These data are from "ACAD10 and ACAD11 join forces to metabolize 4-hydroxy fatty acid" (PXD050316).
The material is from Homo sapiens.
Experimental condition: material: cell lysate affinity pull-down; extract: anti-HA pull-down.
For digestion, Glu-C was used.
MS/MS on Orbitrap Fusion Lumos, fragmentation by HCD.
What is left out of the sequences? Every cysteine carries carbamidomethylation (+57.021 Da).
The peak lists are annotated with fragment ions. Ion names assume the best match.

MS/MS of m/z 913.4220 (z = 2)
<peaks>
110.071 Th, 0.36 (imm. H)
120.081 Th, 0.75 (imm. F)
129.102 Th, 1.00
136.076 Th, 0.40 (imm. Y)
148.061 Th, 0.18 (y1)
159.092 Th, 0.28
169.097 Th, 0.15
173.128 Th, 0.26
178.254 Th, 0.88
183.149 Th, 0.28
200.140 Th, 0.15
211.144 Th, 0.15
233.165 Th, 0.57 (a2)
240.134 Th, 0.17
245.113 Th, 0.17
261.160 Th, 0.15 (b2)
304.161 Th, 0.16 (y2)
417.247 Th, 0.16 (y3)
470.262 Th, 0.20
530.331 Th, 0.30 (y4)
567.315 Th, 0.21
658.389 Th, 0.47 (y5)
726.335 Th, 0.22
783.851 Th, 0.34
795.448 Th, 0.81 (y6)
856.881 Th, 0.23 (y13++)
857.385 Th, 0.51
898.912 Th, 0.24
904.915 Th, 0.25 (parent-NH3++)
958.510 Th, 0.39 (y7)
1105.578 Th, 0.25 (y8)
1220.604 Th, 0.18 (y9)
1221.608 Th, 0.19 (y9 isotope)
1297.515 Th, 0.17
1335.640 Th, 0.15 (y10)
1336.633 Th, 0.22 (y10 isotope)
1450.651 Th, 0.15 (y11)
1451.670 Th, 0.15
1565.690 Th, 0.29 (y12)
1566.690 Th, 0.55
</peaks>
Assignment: IFDDDDFYHQLLRE
Assignment confidence: 0.99
PTMs: none
Chemical formula: C83H116N20O27
Intensity explained: 52%
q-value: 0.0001
Protein: Protein AATF (AATF, Q9NY61)
Protein's organism: Homo sapiens
Observed mass: 1824.829 Da
Residues the ladder does not order: none